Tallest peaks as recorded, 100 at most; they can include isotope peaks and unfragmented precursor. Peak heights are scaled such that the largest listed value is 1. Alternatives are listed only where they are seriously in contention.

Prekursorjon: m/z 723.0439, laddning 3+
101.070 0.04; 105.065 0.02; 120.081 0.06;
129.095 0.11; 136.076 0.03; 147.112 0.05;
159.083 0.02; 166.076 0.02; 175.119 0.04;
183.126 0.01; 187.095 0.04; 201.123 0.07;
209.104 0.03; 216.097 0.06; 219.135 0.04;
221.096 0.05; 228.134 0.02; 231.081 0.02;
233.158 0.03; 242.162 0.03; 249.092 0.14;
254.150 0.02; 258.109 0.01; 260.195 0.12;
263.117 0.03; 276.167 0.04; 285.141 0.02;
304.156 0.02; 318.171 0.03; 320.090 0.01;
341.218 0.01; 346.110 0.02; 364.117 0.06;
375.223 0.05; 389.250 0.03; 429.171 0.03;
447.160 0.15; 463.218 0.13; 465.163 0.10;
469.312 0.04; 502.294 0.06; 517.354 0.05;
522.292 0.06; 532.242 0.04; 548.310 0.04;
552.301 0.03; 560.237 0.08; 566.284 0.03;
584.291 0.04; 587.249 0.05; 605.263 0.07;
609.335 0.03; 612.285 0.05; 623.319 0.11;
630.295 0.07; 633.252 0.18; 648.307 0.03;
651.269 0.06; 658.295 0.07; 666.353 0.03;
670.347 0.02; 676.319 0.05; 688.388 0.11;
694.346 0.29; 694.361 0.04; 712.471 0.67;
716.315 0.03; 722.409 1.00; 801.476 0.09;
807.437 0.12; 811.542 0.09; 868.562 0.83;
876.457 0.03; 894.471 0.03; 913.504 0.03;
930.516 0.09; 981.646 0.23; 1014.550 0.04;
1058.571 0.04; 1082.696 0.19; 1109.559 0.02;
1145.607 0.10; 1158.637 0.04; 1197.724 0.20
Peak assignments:
147.112 → y1 +K
260.195 → y2 +L
688.388 → y6
801.476 → y7 +I
930.516 → y8 +E
1058.571 → y9 +Q
1145.607 → y10 +S
209.104 → b2 +HA
623.319 → b6
694.346 → b7 +A
807.437 → b8 +I
894.471 → b9 +S
1109.559 → b11 +QS
876.457 → b9-H2O
666.353 → a7
101.070 → Imm-Q
Call: HAIETAAISQSQEIAEDLLK (98%)
PTMs: none | Formula: C93H155N25O34 | Calculated mass: 2166.1168 Da | Precursor mass error: -3.2 ppm | Explained intensity: 17% | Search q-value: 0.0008 | Neutral mass: 2166.110 Da
Likely co-fragmented peptide: M[+15.9949]TDTIGVPILLTR (2+, m/z 723.40): y1 175.119, b2 249.092, y2 276.167, b3 364.117, y3 389.250, b4 465.163, y6 712.471, y7 811.542, y8 868.562, y9 981.646, y10 1082.696, y11 1197.724

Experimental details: For digestion, trypsin was used.